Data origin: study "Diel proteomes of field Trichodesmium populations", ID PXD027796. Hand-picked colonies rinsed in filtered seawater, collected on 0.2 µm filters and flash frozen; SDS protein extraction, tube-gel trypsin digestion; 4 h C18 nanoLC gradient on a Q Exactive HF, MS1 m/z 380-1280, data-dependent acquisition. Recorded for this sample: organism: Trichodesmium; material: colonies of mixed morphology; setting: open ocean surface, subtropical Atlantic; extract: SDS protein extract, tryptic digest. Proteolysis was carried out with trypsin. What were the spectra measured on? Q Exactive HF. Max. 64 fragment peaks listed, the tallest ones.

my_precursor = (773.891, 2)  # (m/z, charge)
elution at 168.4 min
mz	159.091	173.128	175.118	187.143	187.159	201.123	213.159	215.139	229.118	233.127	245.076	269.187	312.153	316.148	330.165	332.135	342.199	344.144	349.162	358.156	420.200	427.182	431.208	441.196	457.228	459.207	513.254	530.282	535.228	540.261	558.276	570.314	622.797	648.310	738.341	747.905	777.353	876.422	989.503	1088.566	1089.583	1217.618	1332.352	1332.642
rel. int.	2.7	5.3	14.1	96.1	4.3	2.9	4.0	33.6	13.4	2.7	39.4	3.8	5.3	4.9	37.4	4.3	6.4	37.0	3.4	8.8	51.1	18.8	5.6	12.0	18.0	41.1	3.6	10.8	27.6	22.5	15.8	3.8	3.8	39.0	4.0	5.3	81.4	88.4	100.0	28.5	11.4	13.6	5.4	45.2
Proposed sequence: TIDEVLVEIDAC[Propionamide]R
Probability: 0.90
Not ruled out: none in contention
Mods: propionamide on C12
Elemental formula: C65H111N17O24S
Calculated monoisotopic mass: 1545.7709 Da
Bond coverage: 11 of 12
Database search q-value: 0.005
Observed mass: 1545.767 Da
Residues the ladder does not order: T1-I2
Ions assigned:
989.50,y8
187.14,a2
876.42,y7
777.35,y6
420.20,y3
1332.64,y11
459.21,b4
245.08,int. DE
648.31,y5
330.17,b3
344.14,int. DEV
215.14,b2
1088.57,y9
535.23,y4
540.26,b5-H2O
457.23,int. IDEV
558.28,b5
175.12,y1
1217.62,y10
229.12,int. ID
441.20,b4-H2O
530.28,a5
342.20,int. EVL
312.15,b3-H2O
332.14,y2-NH3
213.16,int. VL
349.16,y2
201.12,int. ID-CO